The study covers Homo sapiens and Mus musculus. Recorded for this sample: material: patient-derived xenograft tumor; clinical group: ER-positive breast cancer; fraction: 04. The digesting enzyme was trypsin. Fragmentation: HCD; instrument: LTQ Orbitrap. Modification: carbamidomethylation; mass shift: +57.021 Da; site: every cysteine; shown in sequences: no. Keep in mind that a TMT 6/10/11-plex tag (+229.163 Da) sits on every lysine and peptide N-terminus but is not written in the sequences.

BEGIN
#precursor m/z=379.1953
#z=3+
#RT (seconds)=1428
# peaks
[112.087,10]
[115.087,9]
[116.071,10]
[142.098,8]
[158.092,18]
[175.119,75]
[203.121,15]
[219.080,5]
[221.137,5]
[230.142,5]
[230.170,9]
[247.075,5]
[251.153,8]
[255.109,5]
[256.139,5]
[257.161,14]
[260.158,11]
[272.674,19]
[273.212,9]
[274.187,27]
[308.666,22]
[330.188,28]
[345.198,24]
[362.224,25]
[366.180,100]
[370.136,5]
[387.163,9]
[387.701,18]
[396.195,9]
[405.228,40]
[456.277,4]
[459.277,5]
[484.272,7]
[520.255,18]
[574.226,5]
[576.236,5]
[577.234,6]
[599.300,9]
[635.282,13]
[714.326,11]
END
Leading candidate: DRDDMVR (confidence 0.99)
PTMs: only the fixed ones; Elemental formula: C42[13C]4H79N14[15N]O16S; Calculated monoisotopic mass: 1134.5654 Da; Error: -1.2 ppm; Matched intensity: 68%; Cleavages seen: 6 of 6; Stretches of unproven order: none
Annotation: 175.119 y1 | 274.187 y2 | 405.228 y3 | 520.255 y4 | 635.282 y5 | 396.195 y6²⁺ | 345.198 b1 | 251.153 b2²⁺ | 308.666 b3²⁺ | 366.180 b4²⁺ | 158.092 y1-NH3 | 257.161 y2-NH3 | 484.272 b2-NH3 | 599.300 b3-NH3 | 714.326 b4-NH3 | 219.080 int(DM-CO) | 247.075 int(DM) | 387.163 int(RDD) | 112.087 Imm-R-NH3 | 230.170 tag ion